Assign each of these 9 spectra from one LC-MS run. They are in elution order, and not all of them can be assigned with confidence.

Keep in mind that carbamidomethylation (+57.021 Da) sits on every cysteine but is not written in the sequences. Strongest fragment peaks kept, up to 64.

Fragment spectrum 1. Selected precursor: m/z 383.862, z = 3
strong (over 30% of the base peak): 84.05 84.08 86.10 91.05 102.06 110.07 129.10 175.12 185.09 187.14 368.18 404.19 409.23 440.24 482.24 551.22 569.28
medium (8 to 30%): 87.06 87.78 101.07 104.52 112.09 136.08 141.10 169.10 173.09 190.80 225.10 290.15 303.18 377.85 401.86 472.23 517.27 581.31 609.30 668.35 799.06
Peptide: HSSGLVEHQR (0.90)
Formula: C47H76N18O16
Stretches of unproven order: H1-S2, S3-L5
Identified fragments:
* 175.12 = y1
* 303.18 = y2
* 440.24 = y3
* 569.28 = y4
* 668.35 = y5
* 225.10 = b2
* 482.24 = b5
* 581.31 = b6
* 84.05 = E-H2O immonium
* 86.10 = L/I immonium
* 101.07 = Q immonium
* 102.06 = E immonium
* 110.07 = H immonium
* 112.09 = R-NH3 immonium

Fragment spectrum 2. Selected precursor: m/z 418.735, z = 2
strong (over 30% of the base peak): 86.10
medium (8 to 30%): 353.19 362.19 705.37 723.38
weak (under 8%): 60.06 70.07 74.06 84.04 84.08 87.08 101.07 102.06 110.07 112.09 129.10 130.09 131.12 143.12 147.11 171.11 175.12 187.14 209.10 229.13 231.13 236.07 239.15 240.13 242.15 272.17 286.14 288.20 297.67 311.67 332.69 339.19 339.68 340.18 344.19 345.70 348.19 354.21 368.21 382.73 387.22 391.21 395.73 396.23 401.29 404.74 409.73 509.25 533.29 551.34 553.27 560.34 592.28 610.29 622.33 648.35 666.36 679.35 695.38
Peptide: not identified

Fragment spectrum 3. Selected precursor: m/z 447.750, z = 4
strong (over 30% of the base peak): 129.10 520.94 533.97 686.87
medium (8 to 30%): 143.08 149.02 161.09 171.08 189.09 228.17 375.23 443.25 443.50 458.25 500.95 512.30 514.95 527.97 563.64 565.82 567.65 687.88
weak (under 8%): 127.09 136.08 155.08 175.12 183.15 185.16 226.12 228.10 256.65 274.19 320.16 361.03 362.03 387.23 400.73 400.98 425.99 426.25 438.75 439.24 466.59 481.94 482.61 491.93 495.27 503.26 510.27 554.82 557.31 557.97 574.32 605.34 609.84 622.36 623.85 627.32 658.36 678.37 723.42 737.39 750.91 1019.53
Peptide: unidentified

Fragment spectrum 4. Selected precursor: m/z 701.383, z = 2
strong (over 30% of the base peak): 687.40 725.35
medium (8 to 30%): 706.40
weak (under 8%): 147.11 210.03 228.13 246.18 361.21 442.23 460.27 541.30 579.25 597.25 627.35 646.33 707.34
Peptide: unassigned

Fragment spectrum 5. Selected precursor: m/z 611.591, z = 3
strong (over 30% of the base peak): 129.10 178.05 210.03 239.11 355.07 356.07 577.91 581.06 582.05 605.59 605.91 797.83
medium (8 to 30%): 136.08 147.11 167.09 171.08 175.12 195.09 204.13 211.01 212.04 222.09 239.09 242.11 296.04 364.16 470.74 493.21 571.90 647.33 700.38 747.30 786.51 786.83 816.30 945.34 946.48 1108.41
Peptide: THTGEKAYECYECGK (0.99)
Formula: C76H113N21O28S2
Stretches of unproven order: G4-A7, C10-Y11
Identified fragments:
* 147.11 = y1
* 204.13 = y2
* 364.16 = y3
* 493.21 = y4
* 816.30 = y6
* 945.34 = y7
* 1108.41 = y8
* 747.30 = y12++
* 797.83 = y13++
* 577.91 = y14+++
* 239.11 = b2
* 129.10 = y1-H2O
* 605.59 = parent-H2O+++
* 605.91 = parent-NH3+++
* 136.08 = Y immonium

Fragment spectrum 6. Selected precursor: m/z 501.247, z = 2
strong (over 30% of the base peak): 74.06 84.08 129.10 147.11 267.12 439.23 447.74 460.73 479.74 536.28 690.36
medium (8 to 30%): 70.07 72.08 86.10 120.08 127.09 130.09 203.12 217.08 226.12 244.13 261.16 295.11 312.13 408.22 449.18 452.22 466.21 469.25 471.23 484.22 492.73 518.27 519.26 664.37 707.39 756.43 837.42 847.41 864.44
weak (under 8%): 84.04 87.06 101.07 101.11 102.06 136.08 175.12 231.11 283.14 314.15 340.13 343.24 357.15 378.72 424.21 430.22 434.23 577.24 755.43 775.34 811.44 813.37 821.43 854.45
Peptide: unassigned

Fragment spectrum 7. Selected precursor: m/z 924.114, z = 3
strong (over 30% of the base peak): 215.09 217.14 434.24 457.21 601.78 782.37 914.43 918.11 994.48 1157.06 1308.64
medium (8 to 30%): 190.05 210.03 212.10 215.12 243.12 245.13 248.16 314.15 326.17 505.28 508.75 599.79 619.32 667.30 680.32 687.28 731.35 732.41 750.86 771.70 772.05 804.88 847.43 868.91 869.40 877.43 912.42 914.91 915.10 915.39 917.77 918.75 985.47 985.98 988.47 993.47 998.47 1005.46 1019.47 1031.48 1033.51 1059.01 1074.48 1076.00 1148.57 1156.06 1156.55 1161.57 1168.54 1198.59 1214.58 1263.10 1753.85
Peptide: no confident match
Part of the spectrum fits: MIVDPVEPHGEMKFQWDLNAWTK (3+), giving b2 245.13, y2 248.16, y3 434.24, y4 505.28, y5 619.32, y6 732.41, y7 847.43, y8 1033.51, y9 1161.57, y10 1308.64

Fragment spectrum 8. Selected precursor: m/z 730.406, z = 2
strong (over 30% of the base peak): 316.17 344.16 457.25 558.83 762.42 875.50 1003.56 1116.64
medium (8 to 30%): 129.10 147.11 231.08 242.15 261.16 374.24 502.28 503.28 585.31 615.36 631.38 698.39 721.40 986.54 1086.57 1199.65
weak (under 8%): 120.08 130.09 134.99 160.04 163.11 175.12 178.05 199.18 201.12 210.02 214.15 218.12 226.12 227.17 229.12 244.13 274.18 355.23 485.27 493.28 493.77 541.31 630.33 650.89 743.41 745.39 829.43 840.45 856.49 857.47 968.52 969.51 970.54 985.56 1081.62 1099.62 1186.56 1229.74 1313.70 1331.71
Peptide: KSSNAEVIKELNK (0.70) / something unlisted (0.30)
Identified fragments:
* 147.11 = y1
* 261.16 = y2
* 374.24 = y3
* 503.28 = y4
* 631.38 = y5
* 1331.71 = y12
* 829.43 = b8
* 1086.57 = b10
* 1199.65 = b11
* 1313.70 = b12
* 129.10 = y1-H2O
* 130.09 = y1-NH3
* 244.13 = y2-NH3
* 485.27 = y4-H2O
* 721.40 = parent-H2O++

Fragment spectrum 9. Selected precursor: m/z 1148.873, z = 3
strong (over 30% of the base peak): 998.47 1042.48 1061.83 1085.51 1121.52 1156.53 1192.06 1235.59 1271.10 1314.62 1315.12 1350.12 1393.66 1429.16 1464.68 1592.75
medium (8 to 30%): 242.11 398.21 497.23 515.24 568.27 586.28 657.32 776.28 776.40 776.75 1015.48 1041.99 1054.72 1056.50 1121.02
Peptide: unknown

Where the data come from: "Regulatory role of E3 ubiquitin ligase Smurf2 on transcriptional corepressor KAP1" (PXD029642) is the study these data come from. Sample origin: Homo sapiens. Experimental condition: strain: HEK293T; material: cells; genotype: FLAG-KAP1 overexpression. Proteolytic enzyme: trypsin. Fragmentation by HCD; spectra measured on Q Exactive.